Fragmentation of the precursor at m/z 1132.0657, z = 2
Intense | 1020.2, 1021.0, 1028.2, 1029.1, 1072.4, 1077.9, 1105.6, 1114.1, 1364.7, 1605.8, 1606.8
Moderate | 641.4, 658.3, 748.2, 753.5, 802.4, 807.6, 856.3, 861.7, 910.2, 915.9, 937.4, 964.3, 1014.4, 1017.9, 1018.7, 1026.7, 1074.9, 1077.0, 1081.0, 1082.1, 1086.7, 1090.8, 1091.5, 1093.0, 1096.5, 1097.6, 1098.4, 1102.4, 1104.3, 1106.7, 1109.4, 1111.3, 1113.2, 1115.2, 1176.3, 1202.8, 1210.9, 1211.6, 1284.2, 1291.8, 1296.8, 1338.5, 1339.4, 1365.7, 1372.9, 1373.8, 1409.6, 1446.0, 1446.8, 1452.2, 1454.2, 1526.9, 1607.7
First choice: NPFGEIPVLEDGDLTLYQSR
Estimated confidence: 90%
Mods: none
Elemental formula: C101H155N25O34
Monoisotopic mass: 2262.1168 Da
Bonds covered: 6 of 19
Identified fragments: 641.4 = b6-NH3, 658.3 = b6, 1026.7 = y18^2, 1096.5 = b10, 1097.6 = b10 13C, 1211.6 = b11, 1296.8 = y11, 1409.6 = y12, 1605.8 = y14, 1606.8 = y14 13C

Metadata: Protease for the digest: trypsin. Fragmentation method: CID. Fragment masses are of low resolution, good to about 0.5 m/z.